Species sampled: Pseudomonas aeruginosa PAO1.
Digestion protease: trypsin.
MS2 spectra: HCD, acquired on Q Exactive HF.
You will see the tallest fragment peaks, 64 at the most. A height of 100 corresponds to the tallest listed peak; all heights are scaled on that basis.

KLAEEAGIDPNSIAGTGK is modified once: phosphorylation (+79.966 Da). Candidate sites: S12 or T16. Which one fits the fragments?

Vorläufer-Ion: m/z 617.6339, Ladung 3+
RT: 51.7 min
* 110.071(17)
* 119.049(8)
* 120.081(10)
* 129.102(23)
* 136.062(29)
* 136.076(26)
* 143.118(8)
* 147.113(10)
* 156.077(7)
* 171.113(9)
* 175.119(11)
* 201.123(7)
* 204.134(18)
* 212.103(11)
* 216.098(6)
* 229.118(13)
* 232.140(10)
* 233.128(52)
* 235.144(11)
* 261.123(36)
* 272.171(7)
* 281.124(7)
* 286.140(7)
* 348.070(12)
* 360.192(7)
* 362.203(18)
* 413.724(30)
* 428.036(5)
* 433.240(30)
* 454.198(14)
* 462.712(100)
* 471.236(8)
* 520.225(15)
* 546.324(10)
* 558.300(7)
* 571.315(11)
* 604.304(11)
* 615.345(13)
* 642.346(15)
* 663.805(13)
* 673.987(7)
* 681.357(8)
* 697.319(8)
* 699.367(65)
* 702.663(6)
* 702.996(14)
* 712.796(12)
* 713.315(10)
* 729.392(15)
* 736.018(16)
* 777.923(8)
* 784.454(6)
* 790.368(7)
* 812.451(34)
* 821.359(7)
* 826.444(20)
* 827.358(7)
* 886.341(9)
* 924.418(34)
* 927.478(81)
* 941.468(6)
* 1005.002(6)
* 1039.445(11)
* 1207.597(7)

S12, not T16, is consistent with y(4) at 362.203, y(5) at 433.240 and y(6) at 546.324. With the modification at S12, the peptide reads KLAEEAGIDPNS[+79.9663]IAGTGK.

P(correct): 99%
Assignments: y(1)-H2O = 129.102, int(GI-CO) = 143.118, y(1) = 147.113, int(GI) = 171.113, int(ID-CO) = 201.123, y(2) = 204.134, int(PN) = 212.103, int(GTG) = 216.098, int(ID) = 229.118, int(GID) = 286.140, y(4) = 362.203, y(9)-H3PO4++ = 413.724, y(5) = 433.240, y(9)-NH3++ = 454.198, y(9)++ = 462.712, y(10)-H3PO4++ = 471.236, y(10)++ = 520.225, y(6) = 546.324, b(12)-H3PO4++ = 604.304, y(7)-H3PO4 = 615.345, b(6) = 642.346, b(7)-H2O = 681.357, b(7) = 699.367, y(8)-H3PO4 = 729.392, a(8) = 784.454, b(8) = 812.451, y(9)-H3PO4 = 826.444, y(8) = 827.358, y(9) = 924.418, b(9) = 927.478, y(10)-H3PO4 = 941.468, y(10) = 1039.445, b(12)-H3PO4 = 1207.597